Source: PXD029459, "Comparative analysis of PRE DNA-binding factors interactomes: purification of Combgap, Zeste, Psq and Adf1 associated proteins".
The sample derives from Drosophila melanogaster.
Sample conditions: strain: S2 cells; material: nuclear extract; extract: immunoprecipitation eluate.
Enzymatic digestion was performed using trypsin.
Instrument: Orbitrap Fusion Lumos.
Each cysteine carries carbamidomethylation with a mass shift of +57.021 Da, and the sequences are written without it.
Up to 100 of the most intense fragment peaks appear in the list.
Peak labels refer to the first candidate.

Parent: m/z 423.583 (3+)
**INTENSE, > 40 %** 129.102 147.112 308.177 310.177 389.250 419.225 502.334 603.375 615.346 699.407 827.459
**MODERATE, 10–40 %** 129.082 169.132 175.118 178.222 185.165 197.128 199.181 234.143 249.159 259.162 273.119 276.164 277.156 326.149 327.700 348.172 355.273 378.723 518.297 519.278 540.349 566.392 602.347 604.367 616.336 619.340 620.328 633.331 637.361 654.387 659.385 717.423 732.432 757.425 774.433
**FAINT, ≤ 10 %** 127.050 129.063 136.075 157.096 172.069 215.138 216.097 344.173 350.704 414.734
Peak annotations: y4 = 419.225, y6 = 615.346, y1 = 147.112, y6^2 = 308.177, y1-H2O = 129.102, y5 = 518.297, b6-NH3 = 637.361, b6 = 654.387, y2 = 234.143, b6^2 = 327.700, b3-H2O^2 = 169.132, b3 = 355.273, b5 = 540.349, internal GQS = 273.119
Call: KLLQGNPVGQSK
Confidence: near certain, 99%
Calculated monoisotopic mass: 1267.7248 Da
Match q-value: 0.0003
From protein: LD15904p (pzg, Q9VP57)
Protein positions: 204-215
Observed mass: 1267.727 Da